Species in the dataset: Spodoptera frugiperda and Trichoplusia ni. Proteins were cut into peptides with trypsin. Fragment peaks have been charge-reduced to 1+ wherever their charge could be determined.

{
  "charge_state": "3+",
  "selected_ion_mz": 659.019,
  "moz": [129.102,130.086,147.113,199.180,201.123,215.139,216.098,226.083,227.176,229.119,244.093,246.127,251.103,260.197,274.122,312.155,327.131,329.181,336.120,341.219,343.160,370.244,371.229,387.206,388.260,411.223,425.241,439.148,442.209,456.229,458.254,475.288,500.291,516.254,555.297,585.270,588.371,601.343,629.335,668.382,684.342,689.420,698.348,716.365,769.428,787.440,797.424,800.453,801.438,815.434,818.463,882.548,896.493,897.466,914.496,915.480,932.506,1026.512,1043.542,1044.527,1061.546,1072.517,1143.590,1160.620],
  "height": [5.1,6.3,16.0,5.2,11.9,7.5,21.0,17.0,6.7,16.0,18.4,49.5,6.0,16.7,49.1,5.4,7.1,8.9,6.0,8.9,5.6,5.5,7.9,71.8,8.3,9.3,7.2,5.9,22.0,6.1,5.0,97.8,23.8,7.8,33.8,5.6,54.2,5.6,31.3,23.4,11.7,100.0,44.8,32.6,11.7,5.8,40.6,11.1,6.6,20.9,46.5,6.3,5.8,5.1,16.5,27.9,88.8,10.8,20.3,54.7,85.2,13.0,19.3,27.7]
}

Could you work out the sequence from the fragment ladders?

The precursor's neutral mass is 1974.035 Da, given m/z 659.019 and charge 3+.

y fragments, read from the C-terminus, starting with one water and one proton (19.018):
y1 147.113: +128.095 = K
y2 260.197: +113.084 = L/I
y3 388.260: +128.063 = Q
y4 475.288: +87.028 = S
y5 588.371: +113.083 = L/I
y6 689.420: +101.049 = T
y7 818.463: +129.043 = E
y8 932.506: +114.043 = N
y9 1061.546: +129.040 = E
y10 1160.620: +99.074 = V
Step from the last y ion to MH+: 814.42 = a gap of unknown composition

The b series goes from the N-terminus, and its starting value is a proton (1.007):
b2 274.122: +273.115 = a gap consistent with C(+57.02) + L/I, or S + W
b3 387.206: +113.084 = L/I
b4 500.291: +113.085 = L/I
b5 629.335: +129.044 = E
b6 716.365: +87.030 = S
b7 815.434: +99.069 = V
b8 914.496: +99.062 = V
b9 1043.542: +129.046 = E

What the steps support is <273.115>LLESVVENETLSQLK; they leave the rest open. Leu and Ile weigh the same, so both are written L.

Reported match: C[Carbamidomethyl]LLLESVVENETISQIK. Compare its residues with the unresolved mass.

C[Carbamidomethyl]L accounts for the 273.115 gap (calc. 273.115).
The peptide's calculated mass is 1974.034 Da.

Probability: 99%
Ion assignments: {"147.113": "y1", "260.197": "y2", "388.260": "y3", "475.288": "y4", "588.371": "y5", "689.420": "y6", "818.463": "y7", "932.506": "y8", "1061.546": "y9", "1160.620": "y10", "274.122": "b2", "387.206": "b3", "500.291": "b4", "629.335": "b5", "716.365": "b6", "815.434": "b7", "914.496": "b8", "1043.542": "b9", "129.102": "y1-H2O", "130.086": "y1-NH3", "370.244": "y3-H2O", "371.229": "y3-NH3", "800.453": "y7-H2O", "801.438": "y7-NH3", "915.480": "y8-NH3", "1044.527": "y9-NH3", "1143.590": "y10-NH3", "797.424": "b7-H2O", "896.493": "b8-H2O", "246.127": "a2", "601.343": "a5", "787.440": "a7", "199.180": "int LL-CO", "201.123": "int IS", "215.139": "int TI", "216.098": "int SQ", "226.083": "int EN-H2O", "227.176": "int LL", "229.119": "int VE", "244.093": "int EN", "329.181": "int ISQ", "343.160": "int VEN"}